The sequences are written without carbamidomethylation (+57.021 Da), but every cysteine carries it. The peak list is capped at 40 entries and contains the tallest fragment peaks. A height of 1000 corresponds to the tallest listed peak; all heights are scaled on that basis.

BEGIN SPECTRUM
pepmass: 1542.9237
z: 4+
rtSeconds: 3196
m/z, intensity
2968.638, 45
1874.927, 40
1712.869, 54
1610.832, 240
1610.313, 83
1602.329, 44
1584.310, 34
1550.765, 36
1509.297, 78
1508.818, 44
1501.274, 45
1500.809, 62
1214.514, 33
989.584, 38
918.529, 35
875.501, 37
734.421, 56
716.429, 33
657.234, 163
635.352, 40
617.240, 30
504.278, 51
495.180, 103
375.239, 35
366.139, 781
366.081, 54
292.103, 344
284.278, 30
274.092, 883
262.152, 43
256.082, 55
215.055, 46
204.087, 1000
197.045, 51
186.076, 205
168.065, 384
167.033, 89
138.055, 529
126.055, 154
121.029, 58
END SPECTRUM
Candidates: {"VVHAVEVALATFNAESN[+3152.0955]GSYLQLVEISR": "fairly high, 90%"}
Modified residues: an N-glycan of composition HexNAc5Hex6NeuAc4 on N17
Elemental formula: C254H407N45O130
Theoretical neutral mass: 6167.6620 Da
Organism: Bos taurus
Peaks accounted for: HexNAc fragment 138.06, HexNAc-2H2O 168.07, HexNAc-H2O 186.08, HexNAc 204.09, y2+ 262.15, NeuAc-H2O 274.09, NeuAc 292.10, HexHexNAc 366.14, y3+ 375.24, y4+ 504.28, b6+ 635.35, HexHexNAcNeuAc 657.23, y6+ 716.43, b7+ 734.42, b9+ 918.53, b10+ 989.58, Y0++ 1508.82, Y1++ 1610.31

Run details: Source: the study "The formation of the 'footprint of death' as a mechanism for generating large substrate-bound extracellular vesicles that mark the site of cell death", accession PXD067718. organism=Homo sapiens. Conditions of this sample: strain: A431; treatment: BH3-mimetic cocktail (ABT-737 plus S63845); dose: 2.5 µM ABT-737, 0.5 µM S63845. The protease used was trypsin. Instrument and fragmentation method: Orbitrap Eclipse, HCD.